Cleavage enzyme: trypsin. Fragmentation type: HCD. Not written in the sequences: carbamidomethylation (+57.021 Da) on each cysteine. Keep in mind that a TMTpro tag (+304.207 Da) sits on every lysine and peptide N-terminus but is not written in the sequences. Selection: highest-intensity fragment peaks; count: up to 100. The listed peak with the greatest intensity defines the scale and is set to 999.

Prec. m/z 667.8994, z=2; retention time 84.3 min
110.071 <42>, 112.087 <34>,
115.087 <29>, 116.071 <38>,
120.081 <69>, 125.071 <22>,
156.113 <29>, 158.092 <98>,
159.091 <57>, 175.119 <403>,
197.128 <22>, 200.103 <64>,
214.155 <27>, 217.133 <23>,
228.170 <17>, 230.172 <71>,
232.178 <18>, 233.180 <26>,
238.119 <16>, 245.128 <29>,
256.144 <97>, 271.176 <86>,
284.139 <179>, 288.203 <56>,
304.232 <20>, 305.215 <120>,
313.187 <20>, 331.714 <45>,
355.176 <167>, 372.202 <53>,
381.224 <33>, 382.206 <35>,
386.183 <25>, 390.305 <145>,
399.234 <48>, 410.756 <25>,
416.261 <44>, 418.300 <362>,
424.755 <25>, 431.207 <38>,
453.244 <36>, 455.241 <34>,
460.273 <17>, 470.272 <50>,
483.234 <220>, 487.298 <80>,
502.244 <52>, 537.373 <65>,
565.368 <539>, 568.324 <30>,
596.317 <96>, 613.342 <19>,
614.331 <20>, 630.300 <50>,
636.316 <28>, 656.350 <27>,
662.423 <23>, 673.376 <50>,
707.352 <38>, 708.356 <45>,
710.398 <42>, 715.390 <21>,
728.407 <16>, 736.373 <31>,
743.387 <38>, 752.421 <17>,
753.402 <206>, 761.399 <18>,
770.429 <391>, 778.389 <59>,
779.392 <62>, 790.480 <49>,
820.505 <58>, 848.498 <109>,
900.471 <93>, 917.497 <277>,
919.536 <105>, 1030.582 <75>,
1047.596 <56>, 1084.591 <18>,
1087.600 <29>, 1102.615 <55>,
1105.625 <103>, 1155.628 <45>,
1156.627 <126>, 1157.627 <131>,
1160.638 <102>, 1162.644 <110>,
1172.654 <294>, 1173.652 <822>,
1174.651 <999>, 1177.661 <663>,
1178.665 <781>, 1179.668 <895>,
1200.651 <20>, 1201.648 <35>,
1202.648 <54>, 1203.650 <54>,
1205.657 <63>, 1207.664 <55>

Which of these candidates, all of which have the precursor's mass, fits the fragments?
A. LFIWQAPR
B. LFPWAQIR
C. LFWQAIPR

Answer B: LFPWAQIR.

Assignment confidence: 99%
Ions assigned:
112.09: immonium R-NH3
120.08: immonium F
158.09: y_1-NH3
159.09: immonium W
175.12: y_1
271.18: y_2-NH3
288.20: y_2
305.22: cleaved tag
313.19: AQI internal
355.18: PWA internal
386.18: WAQ internal
390.31: a_1
399.23: y_3-NH3
416.26: y_3
418.30: b_1
431.21: FPW internal
470.27: y_4-NH3
483.23: PWAQ internal
487.30: y_4
502.24: FPWA internal
537.37: a_2
565.37: b_2
596.32: PWAQI internal
656.35: y_5-NH3
662.42: b_3
673.38: y_5
753.40: y_6-NH3
770.43: y_6
820.51: a_4
848.50: b_4
900.47: y_7-NH3
917.50: y_7
919.54: b_5
1047.60: b_6